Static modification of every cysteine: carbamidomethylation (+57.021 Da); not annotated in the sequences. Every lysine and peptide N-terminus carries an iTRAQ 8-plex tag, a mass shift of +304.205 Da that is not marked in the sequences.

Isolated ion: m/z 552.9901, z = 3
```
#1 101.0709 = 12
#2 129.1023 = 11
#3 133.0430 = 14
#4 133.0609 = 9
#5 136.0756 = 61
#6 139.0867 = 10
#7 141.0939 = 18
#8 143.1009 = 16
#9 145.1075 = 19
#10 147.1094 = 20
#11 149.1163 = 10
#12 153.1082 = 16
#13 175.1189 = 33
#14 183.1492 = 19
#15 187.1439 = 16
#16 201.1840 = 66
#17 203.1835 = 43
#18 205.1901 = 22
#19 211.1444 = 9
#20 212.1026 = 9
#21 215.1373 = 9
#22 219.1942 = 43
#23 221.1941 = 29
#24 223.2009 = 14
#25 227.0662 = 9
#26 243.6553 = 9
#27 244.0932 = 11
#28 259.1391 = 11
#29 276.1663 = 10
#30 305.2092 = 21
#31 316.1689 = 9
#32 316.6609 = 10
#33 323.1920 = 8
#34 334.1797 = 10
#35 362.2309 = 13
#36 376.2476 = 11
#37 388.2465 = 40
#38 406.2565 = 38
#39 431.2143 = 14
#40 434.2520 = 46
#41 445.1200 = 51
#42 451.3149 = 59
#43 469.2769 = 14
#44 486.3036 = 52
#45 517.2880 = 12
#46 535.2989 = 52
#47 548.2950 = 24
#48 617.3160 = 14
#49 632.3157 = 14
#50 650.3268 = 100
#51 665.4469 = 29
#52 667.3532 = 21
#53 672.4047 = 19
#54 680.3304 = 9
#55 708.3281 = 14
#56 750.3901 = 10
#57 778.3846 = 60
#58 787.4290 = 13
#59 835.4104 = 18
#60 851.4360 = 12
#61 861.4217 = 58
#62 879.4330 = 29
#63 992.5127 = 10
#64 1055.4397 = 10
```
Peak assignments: y1 = 451.31 | y3 = 665.45 | b1 = 406.26 | b2 = 535.30 | b3 = 650.33 | b4 = 778.38 | b5 = 879.43 | b6 = 992.51 | b2-H2O = 517.29 | b3-H2O = 632.32 | b5-H2O = 861.42 | a4 = 750.39 | a5 = 851.44 | imm(Q) = 101.07 | intact tag = 305.21
Top candidate: TEDQTLITK [99%]
PTMs: only the fixed ones; Monoisotopic mass: 1655.9555 Da; Precursor mass error: -4.3 ppm; Bond coverage: 7 of 8; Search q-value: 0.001; Measured neutral mass: 1655.948 Da; Stretches of unproven order: I7-T8
Looks chimeric with: ENCYDSVPITR, 3+, precursor 553.28. Ions: y1 = 175.12 | y2 = 276.17 | y4 = 486.30 | b2 = 548.30 | y6 = 672.40 | b3 = 708.33 | y7 = 787.43

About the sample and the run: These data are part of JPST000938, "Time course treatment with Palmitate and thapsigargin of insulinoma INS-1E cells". The sample was prepared from Rattus rattus. Sample details: material: INS-1E insulinoma cells; strain: INS-1E. Proteolysis: trypsin. Run on LTQ Orbitrap Velos, fragmented with HCD.